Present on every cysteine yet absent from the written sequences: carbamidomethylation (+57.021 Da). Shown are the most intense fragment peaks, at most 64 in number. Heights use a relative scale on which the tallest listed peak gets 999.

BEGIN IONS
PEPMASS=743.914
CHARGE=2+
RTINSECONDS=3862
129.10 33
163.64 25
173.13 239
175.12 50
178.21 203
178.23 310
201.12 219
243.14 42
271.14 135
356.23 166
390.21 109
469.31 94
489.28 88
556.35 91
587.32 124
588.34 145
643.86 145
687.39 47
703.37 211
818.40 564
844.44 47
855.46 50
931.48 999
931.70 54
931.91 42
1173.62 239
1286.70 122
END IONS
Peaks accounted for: 175.12 is y1 | 390.21 is y3 | 489.28 is y4 | 588.34 is y5 | 703.37 is y6 | 818.40 is y7 | 931.48 is y8 | 1173.62 is y9 | 587.32 is y9(2+) | 1286.70 is y10 | 643.86 is y10(2+) | 201.12 is b2 | 556.35 is b4 | 173.13 is a2 | 356.23 is int. LK[GG] | 469.31 is int. ILK[GG]
Candidates, best first:
1. SILK[GG]IDDVVNTR	99%
Modified residues: a diglycine remnant of ubiquitin on K4
Calculated monoisotopic mass: 1485.8151 Da
Intensity explained: 78%
Bond coverage: 9 of 11
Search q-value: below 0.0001
Protein match: T-complex protein 1 subunit delta (CCT4, P50991)
Taxon: Homo sapiens
Observed mass: 1485.813 Da
Stretches of unproven order: S1-I2, N10-T11

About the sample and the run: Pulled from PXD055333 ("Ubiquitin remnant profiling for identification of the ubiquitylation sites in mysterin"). Sample species: Homo sapiens. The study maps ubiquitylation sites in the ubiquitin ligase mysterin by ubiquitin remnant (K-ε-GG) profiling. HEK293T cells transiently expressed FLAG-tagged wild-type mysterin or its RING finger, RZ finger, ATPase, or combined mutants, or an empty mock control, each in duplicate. The sample: strain: HEK293T; material: cells; genotype: mysterin RING finger mutant (H4014N) overexpression; extract: K-ε-GG ubiquitin remnant peptide enrichment. Protein digestion was performed with trypsin. Instrument used: Orbitrap Fusion Lumos. Fragmentation used: HCD.